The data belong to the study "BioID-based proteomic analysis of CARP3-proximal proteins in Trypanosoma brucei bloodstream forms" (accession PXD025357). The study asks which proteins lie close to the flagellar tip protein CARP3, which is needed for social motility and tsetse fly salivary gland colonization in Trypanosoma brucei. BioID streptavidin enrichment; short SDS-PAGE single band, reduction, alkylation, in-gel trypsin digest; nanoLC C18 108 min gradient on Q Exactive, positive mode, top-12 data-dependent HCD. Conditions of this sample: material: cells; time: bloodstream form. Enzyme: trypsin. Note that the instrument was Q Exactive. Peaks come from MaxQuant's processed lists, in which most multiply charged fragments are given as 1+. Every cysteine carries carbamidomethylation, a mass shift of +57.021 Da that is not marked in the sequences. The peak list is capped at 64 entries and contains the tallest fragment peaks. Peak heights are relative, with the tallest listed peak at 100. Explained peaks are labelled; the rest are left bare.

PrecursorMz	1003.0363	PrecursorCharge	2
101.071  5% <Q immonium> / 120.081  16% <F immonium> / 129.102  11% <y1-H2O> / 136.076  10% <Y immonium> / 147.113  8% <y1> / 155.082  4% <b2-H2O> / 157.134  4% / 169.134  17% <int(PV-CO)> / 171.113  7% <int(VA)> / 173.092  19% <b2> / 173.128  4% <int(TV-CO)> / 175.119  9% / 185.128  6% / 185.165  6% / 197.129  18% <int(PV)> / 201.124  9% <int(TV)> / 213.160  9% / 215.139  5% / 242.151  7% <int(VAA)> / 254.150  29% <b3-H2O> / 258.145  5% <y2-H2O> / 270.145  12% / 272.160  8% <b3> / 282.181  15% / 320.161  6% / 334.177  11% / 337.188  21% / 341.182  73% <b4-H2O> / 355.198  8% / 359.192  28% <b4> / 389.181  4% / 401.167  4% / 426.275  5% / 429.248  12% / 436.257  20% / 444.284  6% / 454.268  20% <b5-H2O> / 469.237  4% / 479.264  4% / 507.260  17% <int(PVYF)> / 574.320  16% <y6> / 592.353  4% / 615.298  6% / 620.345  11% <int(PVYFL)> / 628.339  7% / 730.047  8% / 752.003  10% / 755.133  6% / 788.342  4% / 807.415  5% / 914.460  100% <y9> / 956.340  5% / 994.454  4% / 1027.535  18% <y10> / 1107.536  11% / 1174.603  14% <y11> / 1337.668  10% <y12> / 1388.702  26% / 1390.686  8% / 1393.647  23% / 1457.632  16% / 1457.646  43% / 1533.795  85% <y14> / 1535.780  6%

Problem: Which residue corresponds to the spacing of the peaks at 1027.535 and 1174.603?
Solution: The difference is 147.068, which corresponds to phenylalanine (F), residue mass 147.068.

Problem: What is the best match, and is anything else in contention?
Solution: ATVSIPVYFLPQDGVAAEK - 99%

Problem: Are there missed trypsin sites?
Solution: No missed cleavages.

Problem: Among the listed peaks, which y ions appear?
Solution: y1, y6, y9, y10, y11, y12 and y14.

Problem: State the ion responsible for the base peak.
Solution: m/z 914.460 = y9; the last 9 residues (PQDGVAAEK), charge 1+.

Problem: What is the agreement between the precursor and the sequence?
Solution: Compared with the calculated m/z (1003.0357), the error amounts to +0.6 ppm.